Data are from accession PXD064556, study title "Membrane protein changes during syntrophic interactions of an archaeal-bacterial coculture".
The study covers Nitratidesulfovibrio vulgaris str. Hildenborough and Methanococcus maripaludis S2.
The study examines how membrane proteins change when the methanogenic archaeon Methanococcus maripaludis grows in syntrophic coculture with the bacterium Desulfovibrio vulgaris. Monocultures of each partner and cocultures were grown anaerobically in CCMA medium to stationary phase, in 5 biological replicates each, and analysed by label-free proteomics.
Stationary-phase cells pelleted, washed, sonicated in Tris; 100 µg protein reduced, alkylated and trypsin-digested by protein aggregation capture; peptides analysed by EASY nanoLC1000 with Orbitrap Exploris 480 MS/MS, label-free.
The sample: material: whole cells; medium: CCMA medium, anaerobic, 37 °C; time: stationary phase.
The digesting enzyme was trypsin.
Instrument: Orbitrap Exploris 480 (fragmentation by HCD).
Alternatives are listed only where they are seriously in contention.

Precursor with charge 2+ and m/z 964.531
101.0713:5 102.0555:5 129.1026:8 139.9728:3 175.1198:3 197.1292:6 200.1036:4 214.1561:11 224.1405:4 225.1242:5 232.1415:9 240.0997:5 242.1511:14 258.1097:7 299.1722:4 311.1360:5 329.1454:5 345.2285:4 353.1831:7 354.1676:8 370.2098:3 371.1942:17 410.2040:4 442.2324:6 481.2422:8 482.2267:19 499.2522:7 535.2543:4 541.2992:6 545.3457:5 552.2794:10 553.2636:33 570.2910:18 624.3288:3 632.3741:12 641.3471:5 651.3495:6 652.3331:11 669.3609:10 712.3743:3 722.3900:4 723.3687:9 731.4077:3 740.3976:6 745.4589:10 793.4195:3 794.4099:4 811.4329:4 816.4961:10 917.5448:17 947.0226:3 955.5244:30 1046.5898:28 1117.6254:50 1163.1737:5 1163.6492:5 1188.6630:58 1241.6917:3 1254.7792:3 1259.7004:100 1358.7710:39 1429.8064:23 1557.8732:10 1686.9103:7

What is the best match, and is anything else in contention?
QLEQAVAAAETALSSLLGR
Reliability: high

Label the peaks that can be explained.
y13	1259.7004
y12	1188.6630
y11	1117.6254
y14	1358.7710
b5-NH3	553.2636
precursor-H2O^2	955.5244
y10	1046.5898
y15	1429.8064
b4-NH3	482.2267
b5	570.2910
b3	371.1942
y9	917.5448
b2	242.1511
y6	632.3741
b6-NH3	652.3331
a2	214.1561
y16	1557.8732
b6	669.3609
b5-H2O	552.2794
y7	745.4589
y8	816.4961
y2	232.1415
b7-NH3	723.3687
b4-H2O	481.2422
b3-NH3	354.1676
internal-EQ	258.1097
y17	1686.9103
b3-H2O	353.1831
b4	499.2522
b6-H2O	651.3495
b7	740.3976
internal-LEQA	442.2324
internal-EQA-H2O	311.1360
internal-EQ-H2O	240.0997
a1	101.0713
b2-NH3	225.1242
internal-EQA	329.1454
imm(E)	102.0555
y5	545.3457
internal-QA	200.1036
b8	811.4329
internal-QAV	299.1722
b7-H2O	722.3900
y3	345.2285
b8-NH3	794.4099
b2-H2O	224.1405
y1	175.1198
internal-QAVA	370.2098
y13-H2O	1241.6917
b8-H2O	793.4195

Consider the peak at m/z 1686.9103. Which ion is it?
The signal at m/z 1686.9103 corresponds to y17, namely the last 17 residues (EQAVAAAETALSSLLGR), charge 1+.

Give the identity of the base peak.
The signal at m/z 1259.7004 is annotated y13: the last 13 residues (AAAETALSSLLGR), charge 1+.

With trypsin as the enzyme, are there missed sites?
No.